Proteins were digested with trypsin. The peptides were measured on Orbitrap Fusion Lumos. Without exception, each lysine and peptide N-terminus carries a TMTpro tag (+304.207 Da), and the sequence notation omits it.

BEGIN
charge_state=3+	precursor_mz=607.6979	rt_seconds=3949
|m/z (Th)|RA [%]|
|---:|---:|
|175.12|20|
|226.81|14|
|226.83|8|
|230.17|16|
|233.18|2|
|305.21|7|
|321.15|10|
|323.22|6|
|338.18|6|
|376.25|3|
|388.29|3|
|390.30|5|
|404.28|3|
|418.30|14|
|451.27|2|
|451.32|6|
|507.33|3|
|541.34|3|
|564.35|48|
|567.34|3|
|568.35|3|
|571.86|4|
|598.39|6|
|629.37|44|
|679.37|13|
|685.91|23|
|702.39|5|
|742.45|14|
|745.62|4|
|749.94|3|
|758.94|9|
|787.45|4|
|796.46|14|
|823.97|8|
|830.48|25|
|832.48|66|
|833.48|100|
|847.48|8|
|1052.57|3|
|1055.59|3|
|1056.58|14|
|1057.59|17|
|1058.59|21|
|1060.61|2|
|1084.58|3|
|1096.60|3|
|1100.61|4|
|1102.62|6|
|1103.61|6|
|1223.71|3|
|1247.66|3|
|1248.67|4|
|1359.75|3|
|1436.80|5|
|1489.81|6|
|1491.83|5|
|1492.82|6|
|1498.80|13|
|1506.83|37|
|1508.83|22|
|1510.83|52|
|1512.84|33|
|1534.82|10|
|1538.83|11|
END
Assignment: LYKEDLIYR (99%)
Modifications: only the fixed ones
Chemical formula: C73[13C]14H139N15[15N]4O22
Theoretical neutral mass: 1820.0693 Da
Precursor error: +1.4 ppm
Explained intensity: 26%
Backbone bonds with an ion: 7 of 8
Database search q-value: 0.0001
Labelled peaks: y4 (564.35); b5^2+ (629.37); b6^2+ (685.91); y1 (175.12); b7^2+ (742.45); b1 (418.30); y5 (679.37); y2-NH3 (321.15); tag ion (305.21); y2 (338.18); a1 (390.30); y8^2+ (702.39); b4^2+ (571.86); b3^2+ (507.33); y3 (451.27)